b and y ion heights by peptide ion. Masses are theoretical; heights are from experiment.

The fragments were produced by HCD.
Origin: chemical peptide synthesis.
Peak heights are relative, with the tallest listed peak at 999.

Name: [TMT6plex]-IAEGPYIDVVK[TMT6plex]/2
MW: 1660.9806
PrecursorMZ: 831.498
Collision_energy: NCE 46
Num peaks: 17
343.2543 999 b(1)+
376.2757 659 y(1)+
414.2914 689 b(2)+
475.3441 330 y(2)+
543.3340 569 b(3)+
574.4125 320 y(3)+
600.3555 440 b(4)+
689.4395 150 y(4)+
697.4082 80 b(5)+
802.5236 60 y(5)+
860.4716 190 b(6)+
965.5869 20 y(6)+
973.5556 40 b(7)+
1062.6396 10 y(7)+
1088.5825 230 b(8)+
1119.6611 30 y(8)+
1187.6510 20 b(9)+

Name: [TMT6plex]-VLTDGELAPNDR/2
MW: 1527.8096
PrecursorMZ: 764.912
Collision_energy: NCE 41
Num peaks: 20
175.1190 999 y(1)+
290.1459 80 y(2)+
329.2386 739 b(1)+
404.1888 20 y(3)+
442.3227 290 b(2)+
501.2416 320 y(4)+
543.3704 100 b(3)+
572.2787 150 y(5)+
658.3973 330 b(4)+
685.3628 230 y(6)+
715.4188 150 b(5)+
814.4053 20 y(7)+
844.4614 539 b(6)+
871.4268 629 y(8)+
957.5454 150 b(7)+
986.4537 50 y(9)+
1028.5825 70 b(8)+
1087.5015 80 y(10)+
1200.5854 130 y(11)+
1354.7052 40 b(11)+

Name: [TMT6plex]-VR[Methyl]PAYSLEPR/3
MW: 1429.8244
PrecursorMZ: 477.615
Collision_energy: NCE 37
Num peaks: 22
175.1190 360 y(1)+
250.1813 100 b(2)++
272.1717 999 y(2)+
329.2386 90 b(1)+
334.2263 20 b(4)++
401.2143 100 y(3)+
415.7579 40 b(5)++
459.2740 340 b(6)++
466.7455 20 y(8)++
499.3554 10 b(2)+
514.2984 140 y(4)+
515.8160 270 b(7)++
551.8038 20 y(9)++
580.3373 659 b(8)++
601.3304 380 y(5)+
764.3937 160 y(6)+
830.5086 20 b(5)+
835.4308 80 y(7)+
917.5406 100 b(6)+
932.4836 150 y(8)+
1030.6246 40 b(7)+
1159.6672 10 b(8)+

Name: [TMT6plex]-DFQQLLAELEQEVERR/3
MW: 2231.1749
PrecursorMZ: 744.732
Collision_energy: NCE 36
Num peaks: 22
166.1137 641 y(2)++
175.1190 507 y(1)+
280.1692 119 y(4)++
331.2201 104 y(2)+
345.1971 328 b(1)+
408.7198 447 y(6)++
492.2656 194 b(2)+
529.7831 388 y(8)++
620.3242 328 b(3)+
686.3650 194 y(11)++
742.9070 75 y(12)++
748.3827 999 b(4)+
806.9363 89 y(13)++
816.4323 89 y(6)+
861.4668 850 b(5)+
870.9656 89 y(14)++
944.4998 775 y(15)++
974.5508 313 b(6)+
1029.5389 432 b(15)++
1045.5880 239 b(7)+
1058.5588 75 y(8)+
1174.6306 373 b(8)+

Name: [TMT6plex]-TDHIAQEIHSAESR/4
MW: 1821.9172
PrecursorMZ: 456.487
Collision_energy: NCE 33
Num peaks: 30
175.1190 80 y(1)+
262.1510 330 y(2)+
292.1555 460 b(3)++
331.2179 50 b(1)+
343.6645 220 y(6)++
348.6975 140 b(4)++
384.2161 150 b(5)++
391.1936 120 y(3)+
400.2065 70 y(7)++
425.5612 20 b(9)+++
446.2448 999 b(2)+
448.2454 320 b(6)++
454.5719 20 b(10)+++
462.2307 220 y(4)+
464.7278 40 y(8)++
512.7667 370 b(7)++
528.7571 40 y(9)++
549.2627 729 y(5)+
550.2758 200 b(13)+++
564.2756 240 y(10)++
583.3038 809 b(3)+
620.8177 30 y(11)++
686.3217 330 y(6)+
696.3878 60 b(4)+
767.4249 50 b(5)+
781.3940 10 b(12)++
799.4057 100 y(7)+
895.4835 10 b(6)+
928.4483 100 y(8)+
1024.5261 10 b(7)+

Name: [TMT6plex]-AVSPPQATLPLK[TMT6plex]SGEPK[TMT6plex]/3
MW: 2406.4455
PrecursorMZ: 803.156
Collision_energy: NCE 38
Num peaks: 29
301.2073 939 b(1)+
376.2757 130 y(1)+
400.2757 699 b(2)+
473.3285 949 y(2)+
487.3078 999 b(3)+
552.3448 60 y(6)++
584.3605 80 b(4)+
602.3711 30 y(3)+
608.8869 20 y(7)++
657.4133 260 y(8)++
659.3926 130 y(4)+
713.9553 30 y(9)++
746.4246 230 y(5)+
764.4792 30 y(10)++
799.9977 30 y(11)++
809.4719 120 b(6)+
864.0270 20 y(12)++
880.5090 100 b(7)+
912.5534 50 y(13)++
961.0798 70 y(14)++
981.5566 120 b(8)+
1004.5958 20 y(15)++
1094.6407 60 b(9)+
1103.6825 70 y(6)+
1216.7666 30 y(7)+
1313.8193 260 y(8)+
1426.9033 30 y(9)+
1527.9510 30 y(10)+
1598.9882 20 y(11)+

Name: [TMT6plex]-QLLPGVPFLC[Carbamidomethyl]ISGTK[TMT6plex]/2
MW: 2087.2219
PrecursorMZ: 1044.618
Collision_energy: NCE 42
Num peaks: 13
358.2288 999 b(1)+
376.2757 120 y(1)+
471.3128 619 b(2)+
477.3234 50 y(2)+
534.3448 80 y(3)+
584.3969 250 b(3)+
621.3769 100 y(4)+
734.4610 30 y(5)+
738.4711 60 b(5)+
837.5396 20 b(6)+
894.4916 40 y(6)+
1007.5757 20 y(7)+
1251.6969 40 y(9)+

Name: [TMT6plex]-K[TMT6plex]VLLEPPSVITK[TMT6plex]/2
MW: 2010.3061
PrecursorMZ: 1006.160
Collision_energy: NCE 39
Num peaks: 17
376.2757 360 y(1)+
477.3234 390 y(2)+
569.8837 140 b(6)++
587.4281 999 b(1)+
590.4075 210 y(3)+
661.9260 30 b(8)++
686.4965 619 b(2)+
689.4759 60 y(4)+
776.5079 60 y(5)+
799.5806 659 b(3)+
873.5607 190 y(6)+
912.6647 420 b(4)+
970.6135 509 y(7)+
1041.7073 500 b(5)+
1099.6560 30 y(8)+
1138.7600 30 b(6)+
1424.8926 10 y(11)+

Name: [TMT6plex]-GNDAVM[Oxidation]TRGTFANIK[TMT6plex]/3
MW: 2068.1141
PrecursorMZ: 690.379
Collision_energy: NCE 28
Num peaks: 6
376.2757 400 y(1)+
516.2615 999 b(3)+
603.4027 200 y(3)+
674.4398 200 y(4)+
686.3671 400 b(5)+
777.4372 799 y(12)++

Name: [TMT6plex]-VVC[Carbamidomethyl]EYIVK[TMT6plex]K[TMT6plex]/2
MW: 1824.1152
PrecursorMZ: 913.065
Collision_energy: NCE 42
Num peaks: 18
329.2386 999 b(1)+
376.2757 420 y(1)+
428.3070 410 b(2)+
473.3467 30 y(4)++
588.3377 210 b(3)+
717.3802 519 b(4)+
725.4306 30 b(8)++
733.5336 320 y(2)+
832.6021 250 y(3)+
880.4436 460 b(5)+
945.6861 100 y(4)+
993.5276 230 b(6)+
1092.5961 110 b(7)+
1108.7494 80 y(5)+
1237.7920 30 y(6)+
1397.8226 50 y(7)+
1449.8540 20 b(8)+
1496.8911 60 y(8)+